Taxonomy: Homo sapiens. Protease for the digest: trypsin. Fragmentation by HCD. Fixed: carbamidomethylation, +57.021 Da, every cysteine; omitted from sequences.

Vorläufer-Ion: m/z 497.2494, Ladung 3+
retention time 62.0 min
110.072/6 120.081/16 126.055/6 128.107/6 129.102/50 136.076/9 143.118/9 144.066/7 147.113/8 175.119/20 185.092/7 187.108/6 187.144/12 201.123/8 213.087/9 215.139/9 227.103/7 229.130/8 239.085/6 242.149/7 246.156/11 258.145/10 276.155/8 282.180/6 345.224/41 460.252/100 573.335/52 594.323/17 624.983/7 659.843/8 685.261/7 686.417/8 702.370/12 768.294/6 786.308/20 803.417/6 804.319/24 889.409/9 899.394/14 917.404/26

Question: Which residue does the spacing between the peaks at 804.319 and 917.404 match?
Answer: The peaks are 113.085 apart, matching leucine or isoleucine (L/I) with residue mass 113.084.

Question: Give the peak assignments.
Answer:
460.25 → y4
573.34 → y5
345.22 → y3
917.40 → b7
804.32 → b6
175.12 → y1
786.31 → b6-H2O
594.32 → y10++
899.39 → b7-H2O
187.14 → int(TL-CO)
246.16 → y2
889.41 → a7
215.14 → int(TL)
659.84 → y11++
229.13 → y2-NH3
686.42 → y6
144.07 → a1
685.26 → b5-H2O

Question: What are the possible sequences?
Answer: (ac)-EMDRETLIDVAR
ID confidence: 0.99

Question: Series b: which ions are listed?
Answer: b6 and b7.

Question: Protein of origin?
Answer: T-complex protein 1 subunit zeta (CCT6A, P40227), residues 142 to 153.

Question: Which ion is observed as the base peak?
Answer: Identity of m/z 460.252: y4 - the last 4 residues (DVAR), charge 1+.

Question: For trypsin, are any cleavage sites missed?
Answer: The missed-cleavage count is 1, with no cut after R4.